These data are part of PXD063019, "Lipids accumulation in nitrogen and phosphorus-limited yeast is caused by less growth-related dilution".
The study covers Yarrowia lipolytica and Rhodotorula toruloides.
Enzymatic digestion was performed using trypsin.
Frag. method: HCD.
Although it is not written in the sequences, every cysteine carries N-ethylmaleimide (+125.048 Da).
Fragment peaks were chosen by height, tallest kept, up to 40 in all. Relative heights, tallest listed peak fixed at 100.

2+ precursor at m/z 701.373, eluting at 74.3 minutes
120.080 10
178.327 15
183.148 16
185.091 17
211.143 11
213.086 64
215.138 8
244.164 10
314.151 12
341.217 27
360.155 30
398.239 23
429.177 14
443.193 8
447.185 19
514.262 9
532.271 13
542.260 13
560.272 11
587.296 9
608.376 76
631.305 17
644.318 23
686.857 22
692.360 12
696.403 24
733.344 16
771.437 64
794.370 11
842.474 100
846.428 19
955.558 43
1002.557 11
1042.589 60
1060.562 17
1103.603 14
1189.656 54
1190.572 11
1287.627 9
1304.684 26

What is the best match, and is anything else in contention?
PDFSLAYPLGPPK
Assignment confidence: 99%

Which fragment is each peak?
842.474,y8
608.376,y6
771.437,y7
213.086,b2
1042.589,y10
1189.656,y11
955.558,y9
360.155,b3
341.217,y3
1304.684,y12
398.239,y4
447.185,b4
185.091,a2
631.305,b6
183.148,internal-PL-CO
429.177,b4-H2O
542.260,b5-H2O
532.271,a5
692.360,p-H2O 2+
794.370,b7
560.272,b5
211.143,internal-PL
120.080,imm F
244.164,y2

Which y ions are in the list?
y2, y3, y4, y6, y7, y8, y9, y10, y11 and y12.